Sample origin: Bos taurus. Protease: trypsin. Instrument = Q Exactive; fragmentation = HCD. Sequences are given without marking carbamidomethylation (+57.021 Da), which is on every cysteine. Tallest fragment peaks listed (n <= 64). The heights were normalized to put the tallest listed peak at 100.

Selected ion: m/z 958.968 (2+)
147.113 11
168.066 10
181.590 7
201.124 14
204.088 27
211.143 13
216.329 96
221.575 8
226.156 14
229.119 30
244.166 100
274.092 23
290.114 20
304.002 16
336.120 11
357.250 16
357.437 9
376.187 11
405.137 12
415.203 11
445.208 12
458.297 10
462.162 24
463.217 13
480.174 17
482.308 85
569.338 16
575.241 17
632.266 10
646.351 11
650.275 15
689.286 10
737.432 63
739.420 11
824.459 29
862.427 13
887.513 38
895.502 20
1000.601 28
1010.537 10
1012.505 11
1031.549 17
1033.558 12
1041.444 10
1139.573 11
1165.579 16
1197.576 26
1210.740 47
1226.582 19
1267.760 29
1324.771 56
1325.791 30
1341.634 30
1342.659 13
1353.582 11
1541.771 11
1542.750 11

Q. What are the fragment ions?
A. 482.308 -> y4, 569.338 -> y5, 737.432 -> y7, 824.459 -> y8, 895.502 -> y9, 1010.537 -> y10, 1139.573 -> y11, 1226.582 -> y12, 1341.634 -> y13, 1541.771 -> y15, 229.119 -> b2, 376.187 -> b3, 463.217 -> b4, 445.208 -> b4-H2O, 201.124 -> a2

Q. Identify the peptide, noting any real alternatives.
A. DLFSLDSEDASPASPPLR - 99%
Further peaks fit a co-eluting peptide: GSYGDLGGPIITTQVTIPK/2 at m/z 959.02, with 147.113 -> y1, 244.166 -> y2, 357.250 -> y3, 458.297 -> y4, 480.174 -> b5, 650.275 -> b7, 1000.601 -> y9, 1210.740 -> y11, 1267.760 -> y12